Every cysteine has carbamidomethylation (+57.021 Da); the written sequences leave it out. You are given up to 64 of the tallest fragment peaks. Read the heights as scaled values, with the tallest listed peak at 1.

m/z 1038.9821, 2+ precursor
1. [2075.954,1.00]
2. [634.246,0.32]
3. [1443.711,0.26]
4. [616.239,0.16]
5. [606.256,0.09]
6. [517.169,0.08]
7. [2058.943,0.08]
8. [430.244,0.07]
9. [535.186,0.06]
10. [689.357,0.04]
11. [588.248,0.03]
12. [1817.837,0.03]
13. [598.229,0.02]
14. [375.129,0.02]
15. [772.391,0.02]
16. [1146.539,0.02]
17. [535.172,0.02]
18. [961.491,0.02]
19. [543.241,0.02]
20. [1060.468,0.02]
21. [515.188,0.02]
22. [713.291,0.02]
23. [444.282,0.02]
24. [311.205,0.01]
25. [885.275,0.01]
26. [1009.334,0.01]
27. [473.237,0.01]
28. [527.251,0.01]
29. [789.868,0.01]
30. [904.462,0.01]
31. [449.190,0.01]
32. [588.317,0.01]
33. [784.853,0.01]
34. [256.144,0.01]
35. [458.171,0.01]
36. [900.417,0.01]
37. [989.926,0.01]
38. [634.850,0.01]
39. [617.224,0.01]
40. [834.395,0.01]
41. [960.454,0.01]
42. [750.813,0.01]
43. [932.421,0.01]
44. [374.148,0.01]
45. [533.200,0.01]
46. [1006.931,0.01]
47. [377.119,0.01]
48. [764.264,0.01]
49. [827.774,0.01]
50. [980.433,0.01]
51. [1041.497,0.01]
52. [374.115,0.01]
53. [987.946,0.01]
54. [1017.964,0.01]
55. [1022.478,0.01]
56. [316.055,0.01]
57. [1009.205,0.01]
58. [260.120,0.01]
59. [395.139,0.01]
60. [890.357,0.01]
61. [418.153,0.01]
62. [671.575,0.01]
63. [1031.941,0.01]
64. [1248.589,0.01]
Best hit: SATCDVPSLENDVTGTPWK
Chance of being right: 90%
Alternative assignments: none in contention
Elemental formula: C88H137N23O33S; Monoisotopic mass: 2075.9470 Da; Precursor neutral mass: 2075.950 Da; Residues whose order the peaks leave open: S1-T3, C4-D5, P7-L9, N11-V13, G15-T16, P17-K19
Annotated peaks:
* 430.244 = y3
* 588.317 = y5
* 689.357 = y6
* 1146.539 = y10
* 1443.711 = y13
* 1817.837 = y16
* 260.120 = b3
* 535.186 = b5
* 634.246 = b6
* 1060.468 = b10
* 900.417 = y16-H2O++
* 517.169 = b5-H2O
* 616.239 = b6-H2O
* 713.291 = b7-H2O
* 606.256 = a6

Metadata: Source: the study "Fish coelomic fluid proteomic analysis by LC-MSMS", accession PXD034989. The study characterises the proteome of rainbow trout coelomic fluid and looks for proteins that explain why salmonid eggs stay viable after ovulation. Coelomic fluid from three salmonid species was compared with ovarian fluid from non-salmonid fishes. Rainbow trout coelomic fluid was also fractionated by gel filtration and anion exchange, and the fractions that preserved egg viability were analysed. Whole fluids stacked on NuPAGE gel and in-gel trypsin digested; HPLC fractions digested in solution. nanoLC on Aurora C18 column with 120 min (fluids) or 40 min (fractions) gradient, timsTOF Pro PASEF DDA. The peptides come from proteins digested with trypsin. The data come from timsTOF Pro.